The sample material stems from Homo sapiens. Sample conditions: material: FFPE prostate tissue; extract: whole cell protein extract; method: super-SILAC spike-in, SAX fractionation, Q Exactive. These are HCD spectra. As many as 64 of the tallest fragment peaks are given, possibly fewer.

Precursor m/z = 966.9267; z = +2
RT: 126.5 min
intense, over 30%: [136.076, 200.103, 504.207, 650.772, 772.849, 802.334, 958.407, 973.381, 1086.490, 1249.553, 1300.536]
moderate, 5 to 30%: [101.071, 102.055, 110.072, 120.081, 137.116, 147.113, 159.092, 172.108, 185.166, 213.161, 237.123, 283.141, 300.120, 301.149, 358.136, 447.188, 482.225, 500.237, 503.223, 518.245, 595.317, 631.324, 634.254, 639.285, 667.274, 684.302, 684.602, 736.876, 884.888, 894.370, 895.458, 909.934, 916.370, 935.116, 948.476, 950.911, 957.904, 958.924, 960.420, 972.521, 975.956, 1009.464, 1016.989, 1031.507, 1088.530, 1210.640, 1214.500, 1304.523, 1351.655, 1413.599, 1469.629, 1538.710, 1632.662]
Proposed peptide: QATYGYYLGNPAEFHDS - 99%
Modifications: none | Precursor mass error: +3.2 ppm | Backbone bonds with an ion: 9 of 16 | Organism: Homo sapiens | Precursor neutral mass: 1931.839 Da | Residues whose order the peaks leave open: Q1-A2, G5-Y6, L8-G9, P11-A12, E13-F14, H15-S17
What each peak is: 101.07 (a1), 102.06 (E immonium), 110.07 (H immonium), 120.08 (F immonium), 136.08 (Y immonium), 172.11 (a2), 200.10 (b2), 283.14 (b3-H2O), 301.15 (b3), 358.14 (y3), 447.19 (b4-NH3), 503.22 (b5-H2O), 504.21 (b5-NH3), 634.25 (y5), 667.27 (b6-NH3), 684.30 (b6), 802.33 (y7), 894.37 (y16-NH3^2+), 916.37 (y8), 957.90 (precursor-H2O^2+), 958.41 (precursor-NH3^2+), 1086.49 (y10), 1249.55 (y11), 1469.63 (y13)